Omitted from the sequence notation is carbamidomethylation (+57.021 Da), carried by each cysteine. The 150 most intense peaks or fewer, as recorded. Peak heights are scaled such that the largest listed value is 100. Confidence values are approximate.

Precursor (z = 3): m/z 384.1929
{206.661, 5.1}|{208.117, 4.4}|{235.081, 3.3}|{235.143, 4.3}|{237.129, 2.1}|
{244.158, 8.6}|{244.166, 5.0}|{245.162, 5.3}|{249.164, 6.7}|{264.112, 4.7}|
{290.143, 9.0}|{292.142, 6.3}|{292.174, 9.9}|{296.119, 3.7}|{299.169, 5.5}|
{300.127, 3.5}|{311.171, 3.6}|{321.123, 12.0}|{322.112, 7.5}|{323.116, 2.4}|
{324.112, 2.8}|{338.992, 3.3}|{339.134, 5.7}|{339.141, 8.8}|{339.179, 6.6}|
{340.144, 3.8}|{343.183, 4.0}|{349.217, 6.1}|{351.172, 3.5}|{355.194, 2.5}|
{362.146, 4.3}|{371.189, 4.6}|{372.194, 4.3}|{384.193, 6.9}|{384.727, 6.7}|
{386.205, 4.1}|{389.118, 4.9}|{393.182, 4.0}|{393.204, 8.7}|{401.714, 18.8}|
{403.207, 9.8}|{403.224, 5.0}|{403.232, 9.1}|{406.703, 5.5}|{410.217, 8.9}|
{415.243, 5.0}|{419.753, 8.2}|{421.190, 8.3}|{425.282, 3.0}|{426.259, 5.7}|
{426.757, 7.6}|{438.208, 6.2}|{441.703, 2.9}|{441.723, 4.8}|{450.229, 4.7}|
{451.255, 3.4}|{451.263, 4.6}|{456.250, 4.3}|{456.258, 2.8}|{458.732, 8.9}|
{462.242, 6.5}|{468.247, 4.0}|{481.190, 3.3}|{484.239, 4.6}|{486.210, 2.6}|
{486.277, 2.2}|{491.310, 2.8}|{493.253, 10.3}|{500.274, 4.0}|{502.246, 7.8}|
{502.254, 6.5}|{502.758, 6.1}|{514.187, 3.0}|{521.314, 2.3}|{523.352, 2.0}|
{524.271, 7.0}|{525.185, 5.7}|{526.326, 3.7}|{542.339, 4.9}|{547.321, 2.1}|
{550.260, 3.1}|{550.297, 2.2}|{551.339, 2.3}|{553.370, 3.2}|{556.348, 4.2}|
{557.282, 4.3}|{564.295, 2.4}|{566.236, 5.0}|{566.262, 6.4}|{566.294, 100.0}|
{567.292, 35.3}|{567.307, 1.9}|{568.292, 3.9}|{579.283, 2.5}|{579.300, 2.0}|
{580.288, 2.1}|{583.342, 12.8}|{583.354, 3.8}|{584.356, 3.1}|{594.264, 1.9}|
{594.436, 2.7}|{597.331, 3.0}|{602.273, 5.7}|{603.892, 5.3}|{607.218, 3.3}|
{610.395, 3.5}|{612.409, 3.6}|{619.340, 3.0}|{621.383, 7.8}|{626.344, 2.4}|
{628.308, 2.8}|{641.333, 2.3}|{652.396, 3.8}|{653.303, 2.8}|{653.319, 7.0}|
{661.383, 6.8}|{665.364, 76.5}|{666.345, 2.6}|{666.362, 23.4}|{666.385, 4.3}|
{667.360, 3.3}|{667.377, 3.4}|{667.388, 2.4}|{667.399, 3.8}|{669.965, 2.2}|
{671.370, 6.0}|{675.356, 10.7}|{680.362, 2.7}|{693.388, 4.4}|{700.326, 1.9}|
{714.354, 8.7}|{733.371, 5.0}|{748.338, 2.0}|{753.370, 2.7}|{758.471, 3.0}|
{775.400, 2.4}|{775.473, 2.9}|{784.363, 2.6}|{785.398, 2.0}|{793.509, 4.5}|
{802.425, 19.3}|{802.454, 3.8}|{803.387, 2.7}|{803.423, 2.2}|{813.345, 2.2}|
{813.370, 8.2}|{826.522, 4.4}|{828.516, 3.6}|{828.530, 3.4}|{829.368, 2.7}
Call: FSNHVYIDR, 0.99
Monoisotopic mass: 1149.5567 Da | Backbone bonds with an ion: 7 of 8 | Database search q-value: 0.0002 | From protein: Bifunctional protein GlmU (NEF87_004029, A0ABY6HZ72) | Order not shown by the fragments: D8-R9
Annotated peaks: y4 at 566.294 | y5 at 665.364 | y5 isotope at 666.362 | y6 at 802.425 | y6++ at 401.714 | y8-H2O++ at 493.253 | y3 at 403.232 | y2 at 290.143 | y7++ at 458.732 | internal SNH at 339.141 | y6-NH3++ at 393.204 | prec+++ at 384.193 | y8++ at 502.254 | internal SNHV at 438.208 | y8++ isotope at 502.758 | y7-NH3++ at 450.229 | y3-NH3 at 386.205 | internal SNH isotope at 340.144 | y5 2nd isotope at 667.360 | b4 at 486.210 | y6 isotope at 803.423 | b6 at 748.338 | y6-NH3 at 785.398

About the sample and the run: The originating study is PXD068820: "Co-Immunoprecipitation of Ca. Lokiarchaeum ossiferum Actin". The biological material was derived from Candidatus Lokiarchaeum ossiferum. The digestion used trypsin. Instrument = timsTOF HT.